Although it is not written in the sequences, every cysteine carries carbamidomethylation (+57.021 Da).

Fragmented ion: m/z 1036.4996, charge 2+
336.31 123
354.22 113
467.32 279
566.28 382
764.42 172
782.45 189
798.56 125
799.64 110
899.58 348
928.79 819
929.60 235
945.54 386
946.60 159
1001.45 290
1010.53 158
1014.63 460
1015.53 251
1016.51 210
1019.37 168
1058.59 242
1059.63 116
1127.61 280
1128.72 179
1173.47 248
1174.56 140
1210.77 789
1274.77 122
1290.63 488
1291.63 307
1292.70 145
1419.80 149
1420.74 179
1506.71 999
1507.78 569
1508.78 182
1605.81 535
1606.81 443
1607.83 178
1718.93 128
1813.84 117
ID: SEHIVSEYIDTFFEDLK, probability 99%
Mods: none
Precursor mass error: +2.9 ppm
Intensity explained: 76%
Cleavages seen: 10 of 16
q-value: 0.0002
From protein: Triple functional domain protein (Trio, Q0KL02)
Species: Mus musculus
Precursor neutral mass: 2070.985 Da
Matched peaks: 336.31 b3-H2O; 354.22 b3; 467.32 b4; 566.28 b5; 764.42 b7-H2O; 782.45 b7; 798.56 y6; 899.58 y7; 928.79 y15++; 945.54 b8; 946.60 b8 isotope; 1014.63 y8; 1015.53 y8 isotope; 1058.59 b9; 1059.63 b9 isotope; 1127.61 y9; 1128.72 y9 isotope; 1173.47 b10; 1174.56 b10 isotope; 1274.77 b11; 1290.63 y10; 1291.63 y10 isotope; 1419.80 y11; 1506.71 y12; 1507.78 y12 isotope; 1605.81 y13; 1606.81 y13 isotope; 1718.93 y14

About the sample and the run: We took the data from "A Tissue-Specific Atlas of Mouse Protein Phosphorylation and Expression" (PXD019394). Sample: Mus musculus. The proteins had been digested by trypsin. The measurements used LTQ Orbitrap as the mass spectrometer and CID for fragmentation. Expect fragment mass errors of up to 0.5 m/z.